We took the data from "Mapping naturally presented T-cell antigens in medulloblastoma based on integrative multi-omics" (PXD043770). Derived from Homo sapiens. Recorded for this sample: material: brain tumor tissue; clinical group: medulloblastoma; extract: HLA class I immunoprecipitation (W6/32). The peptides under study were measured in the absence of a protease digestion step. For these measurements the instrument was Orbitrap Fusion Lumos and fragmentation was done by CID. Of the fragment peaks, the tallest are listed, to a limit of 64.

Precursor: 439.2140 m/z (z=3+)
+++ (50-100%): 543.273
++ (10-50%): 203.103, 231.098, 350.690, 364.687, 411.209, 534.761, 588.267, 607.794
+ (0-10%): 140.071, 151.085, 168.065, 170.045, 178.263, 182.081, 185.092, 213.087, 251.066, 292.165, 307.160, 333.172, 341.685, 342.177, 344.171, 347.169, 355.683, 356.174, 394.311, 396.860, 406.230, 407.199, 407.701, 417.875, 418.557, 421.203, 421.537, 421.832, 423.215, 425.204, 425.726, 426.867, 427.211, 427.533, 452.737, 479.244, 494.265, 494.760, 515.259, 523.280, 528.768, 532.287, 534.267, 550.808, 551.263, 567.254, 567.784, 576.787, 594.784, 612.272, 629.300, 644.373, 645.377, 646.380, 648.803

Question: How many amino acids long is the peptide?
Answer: The peptide is 10 residues long.

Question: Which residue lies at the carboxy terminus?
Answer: It is tyrosine (Y).

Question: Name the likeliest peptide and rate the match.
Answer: TEQRNVYKDY (0.99)

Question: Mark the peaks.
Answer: y1 (182.08), a2 (203.10), b2-18 (213.09), b2 (231.10), internal-YK (292.17), y5^2 (344.17), b6-18^2 (355.68), b6-17^2 (356.17), b6^2 (364.69), y3 (425.20), y7^2 (479.24), b4 (515.26), y8-18^2 (534.27), y8-17^2 (534.76), y8^2 (543.27), b9^2 (567.78), y4 (588.27), y9^2 (607.79), b5-17 (612.27), b5 (629.30)

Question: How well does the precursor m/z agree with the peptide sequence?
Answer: The mass error is -0.2 ppm, as the calculated m/z is 439.2141.

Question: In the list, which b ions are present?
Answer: b2, b4, b5, b6 and b9.

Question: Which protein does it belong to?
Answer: Dynamin-3 (DNM3, Q9UQ16), residues 597 to 606 (other genes whose proteins hold it: 1).